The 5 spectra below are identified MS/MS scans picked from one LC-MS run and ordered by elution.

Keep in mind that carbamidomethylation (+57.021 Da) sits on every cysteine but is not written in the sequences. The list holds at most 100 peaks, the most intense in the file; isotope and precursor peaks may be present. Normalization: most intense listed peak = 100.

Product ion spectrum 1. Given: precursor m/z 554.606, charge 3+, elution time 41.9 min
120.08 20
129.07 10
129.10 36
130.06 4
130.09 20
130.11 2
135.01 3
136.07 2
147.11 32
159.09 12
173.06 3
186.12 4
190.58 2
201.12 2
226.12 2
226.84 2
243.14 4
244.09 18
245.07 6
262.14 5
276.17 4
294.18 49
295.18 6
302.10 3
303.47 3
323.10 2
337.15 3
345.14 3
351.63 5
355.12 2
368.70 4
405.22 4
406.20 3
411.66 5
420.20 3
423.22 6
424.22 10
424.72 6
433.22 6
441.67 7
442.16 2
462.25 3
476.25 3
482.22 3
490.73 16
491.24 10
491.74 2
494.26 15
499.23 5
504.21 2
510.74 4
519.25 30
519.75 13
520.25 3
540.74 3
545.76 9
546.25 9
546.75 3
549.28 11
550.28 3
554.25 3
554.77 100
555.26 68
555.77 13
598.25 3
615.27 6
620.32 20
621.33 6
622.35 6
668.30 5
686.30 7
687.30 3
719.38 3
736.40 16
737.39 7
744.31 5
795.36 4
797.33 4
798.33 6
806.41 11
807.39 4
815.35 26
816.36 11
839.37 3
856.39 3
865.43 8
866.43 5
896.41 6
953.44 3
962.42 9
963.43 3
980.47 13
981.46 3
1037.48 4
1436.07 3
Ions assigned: 120.08 immonium F, 129.10 y1-H2O, 130.09 y1-NH3, 130.11 y1-H2O M+1, 147.11 y1, 159.09 immonium W, 226.12 b2-NH3, 243.14 b2, 262.14 y2, 462.25 y4, 549.28 y5, 550.28 y5 M+1, 620.32 y6, 621.33 y6 M+1, 806.41 y7, 839.37 b7-NH3
Leading candidate: NKHNTNFWASTVDK
Probability: 99%
Could also be: none found
Share of listed intensity explained: 22%
Bonds covered: 7 of 13
Organism: Bacillus atrophaeus

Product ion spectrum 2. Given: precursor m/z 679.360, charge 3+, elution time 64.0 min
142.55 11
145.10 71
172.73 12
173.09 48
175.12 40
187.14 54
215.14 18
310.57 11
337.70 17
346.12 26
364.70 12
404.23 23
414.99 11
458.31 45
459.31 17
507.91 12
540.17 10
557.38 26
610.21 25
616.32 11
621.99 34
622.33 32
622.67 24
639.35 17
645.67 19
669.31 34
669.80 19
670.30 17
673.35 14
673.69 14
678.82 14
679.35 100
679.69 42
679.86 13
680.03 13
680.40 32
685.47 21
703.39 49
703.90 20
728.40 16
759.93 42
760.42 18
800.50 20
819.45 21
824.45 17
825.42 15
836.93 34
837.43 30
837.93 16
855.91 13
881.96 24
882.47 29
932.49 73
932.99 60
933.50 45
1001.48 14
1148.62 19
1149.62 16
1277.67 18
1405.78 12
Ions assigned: 145.10 a2, 173.09 b2, 175.12 y1, 346.12 TDE internal, 458.31 y4, 459.31 y4 M+1, 557.38 y5, 621.99 y16+++, 622.33 y16+++ M+1, 639.35 y11++, 673.35 p-H2O+++, 673.69 p-H2O+++ M+1, 685.47 y6, 703.39 y12++, 703.90 y12++ M+1, 759.93 y13++, 800.50 y7, 824.45 y14++, 881.96 y15++, 882.47 y15++ M+1, 932.49 y16++, 932.99 y16++ M+1, 933.50 y16++ M+2, 1277.67 y11, 1405.78 y12
Leading candidate: TATDEIKEGQYDKVVLAR
Probability: 99%
Could also be: none found
Share of listed intensity explained: 51%
Bonds covered: 11 of 17
Organism: Bacillus atrophaeus

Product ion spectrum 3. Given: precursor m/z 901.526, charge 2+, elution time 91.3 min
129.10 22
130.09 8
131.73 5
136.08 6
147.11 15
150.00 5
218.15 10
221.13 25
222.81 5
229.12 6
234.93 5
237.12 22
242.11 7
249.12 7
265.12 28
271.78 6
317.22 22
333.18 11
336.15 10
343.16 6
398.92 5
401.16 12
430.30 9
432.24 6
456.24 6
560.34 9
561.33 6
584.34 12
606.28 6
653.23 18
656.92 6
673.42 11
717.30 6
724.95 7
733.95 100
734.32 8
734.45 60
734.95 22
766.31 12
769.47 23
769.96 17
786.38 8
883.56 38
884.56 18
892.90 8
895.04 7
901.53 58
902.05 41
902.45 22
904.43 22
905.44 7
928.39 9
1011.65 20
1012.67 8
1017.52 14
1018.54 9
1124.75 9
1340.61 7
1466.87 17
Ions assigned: 129.10 y1-H2O, 130.09 y1-NH3, 136.08 immonium Y, 147.11 y1, 237.12 a2, 242.11 PGS internal, 265.12 b2, 317.22 y3, 336.15 b3, 343.16 PGST internal, 430.30 y4, 456.24 PGSTI internal, 584.34 PGSTIK internal, 673.42 y7, 724.95 y15-H2O++, 733.95 y15++, 734.45 y15++ M+1, 734.95 y15++ M+2, 769.47 y16++, 769.96 y16++ M+1, 883.56 y9, 884.56 y9 M+1, 901.53 p++, 1011.65 y10, 1012.67 y10 M+1, 1124.75 y11, 1466.87 y15
Leading candidate: TYAPGSTIKPITAAIGLK
Probability: 99%
Could also be: none found
Share of listed intensity explained: 63%
Bonds covered: 9 of 17
Organism: Bacillus atrophaeus

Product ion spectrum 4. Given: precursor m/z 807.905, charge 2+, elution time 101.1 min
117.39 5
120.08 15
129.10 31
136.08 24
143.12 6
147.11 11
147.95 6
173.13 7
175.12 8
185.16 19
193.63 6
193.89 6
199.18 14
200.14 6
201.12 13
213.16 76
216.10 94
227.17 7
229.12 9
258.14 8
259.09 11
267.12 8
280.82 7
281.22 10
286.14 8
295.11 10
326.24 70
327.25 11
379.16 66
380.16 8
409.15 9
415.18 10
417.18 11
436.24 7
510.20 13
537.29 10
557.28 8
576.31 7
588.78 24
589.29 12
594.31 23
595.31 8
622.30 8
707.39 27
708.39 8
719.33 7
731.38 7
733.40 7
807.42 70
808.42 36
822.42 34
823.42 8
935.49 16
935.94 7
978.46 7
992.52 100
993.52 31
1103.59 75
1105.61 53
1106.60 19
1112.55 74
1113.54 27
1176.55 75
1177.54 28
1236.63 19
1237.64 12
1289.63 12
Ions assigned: 129.10 y1-H2O, 136.08 immonium Y, 147.11 y1, 201.12 ID-CO internal, 216.10 b2, 229.12 ID internal, 267.12 YM-CO internal, 286.14 GID internal, 295.11 YM internal, 379.16 b3, 380.16 b3 M+1, 409.15 NYM internal, 436.24 y4, 510.20 b4, 537.29 y5, 594.31 y6, 595.31 y6 M+1, 707.39 y7, 708.39 y7 M+1, 822.42 y8, 823.42 y8 M+1, 935.49 y9, 992.52 y10, 993.52 y10 M+1, 1105.61 y11
Leading candidate: TNYMLGIDIGTTSTK
Probability: 99%
Could also be: none found
Share of listed intensity explained: 42%
Bonds covered: 11 of 14
Organism: Bacillus atrophaeus

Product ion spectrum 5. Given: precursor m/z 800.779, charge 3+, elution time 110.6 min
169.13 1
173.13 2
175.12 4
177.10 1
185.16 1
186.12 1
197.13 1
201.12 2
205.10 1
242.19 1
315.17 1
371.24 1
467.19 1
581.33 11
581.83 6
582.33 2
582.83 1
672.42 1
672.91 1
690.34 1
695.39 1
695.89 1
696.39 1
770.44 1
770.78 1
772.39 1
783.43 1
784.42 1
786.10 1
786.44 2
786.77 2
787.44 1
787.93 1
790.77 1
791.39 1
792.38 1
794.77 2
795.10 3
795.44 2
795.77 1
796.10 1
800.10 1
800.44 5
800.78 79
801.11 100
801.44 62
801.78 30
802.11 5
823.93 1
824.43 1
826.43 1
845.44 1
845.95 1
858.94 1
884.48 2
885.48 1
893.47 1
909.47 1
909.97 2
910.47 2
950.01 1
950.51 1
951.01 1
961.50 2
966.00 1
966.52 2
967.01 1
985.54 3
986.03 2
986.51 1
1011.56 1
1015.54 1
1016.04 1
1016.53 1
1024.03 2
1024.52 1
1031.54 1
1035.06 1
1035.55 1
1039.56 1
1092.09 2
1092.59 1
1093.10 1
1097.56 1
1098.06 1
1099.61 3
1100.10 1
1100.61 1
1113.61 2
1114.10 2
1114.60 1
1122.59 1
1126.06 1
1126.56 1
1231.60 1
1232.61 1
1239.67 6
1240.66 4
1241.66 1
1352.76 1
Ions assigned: 169.13 PV-CO internal, 173.13 a2, 175.12 y1, 186.12 y3++, 197.13 PV internal, 201.12 b2, 315.17 b3, 371.24 y3, 581.33 y9++, 581.83 y9++ M+1, 582.33 y9++ M+2, 582.83 y9++ M+3, 695.39 y11++, 695.89 y11++ M+1, 783.43 y6-NH3, 794.77 p-H2O+++, 795.10 p-NH3+++, 795.44 p-NH3+++ M+1, 795.77 p-NH3+++ M+2, 796.10 p-NH3+++ M+3, 800.78 p+++, 801.11 p+++ M+1, 801.44 p+++ M+2, 801.78 p+++ M+3, 823.93 y13++, 824.43 y13++ M+1, 884.48 y7-NH3, 885.48 y7-NH3 M+1, 893.47 y14-NH3++, 950.01 y15-NH3++, 950.51 y15-NH3++ M+1, 951.01 y15-NH3++ M+2, 985.54 y16-NH3++, 1011.56 b9, 1015.54 b17++, 1016.04 b17++ M+1, 1031.54 y8-NH3, 1035.06 y17-NH3++, 1035.55 y17-NH3++ M+1, 1092.09 y18-NH3++, 1092.59 y18-NH3++ M+1, 1093.10 y18-NH3++ M+2, 1113.61 b19++, 1239.67 b11, 1240.66 b11 M+1, 1352.76 b12
Leading candidate: SLNVALRQELDLFTCLRPVR
Probability: 99%
Could also be: none found
Share of listed intensity explained: 83%
Bonds covered: 8 of 19
Organism: Bacillus atrophaeus

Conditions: The sample originates from Bacillus atrophaeus ATCC 9372. Conditions of this sample: strain: ATCC 9372; material: spores; extract: SDS-PAGE single band, trypsin digest. Protein cleavage by trypsin. The experiment used Q Exactive HF as its mass spectrometer.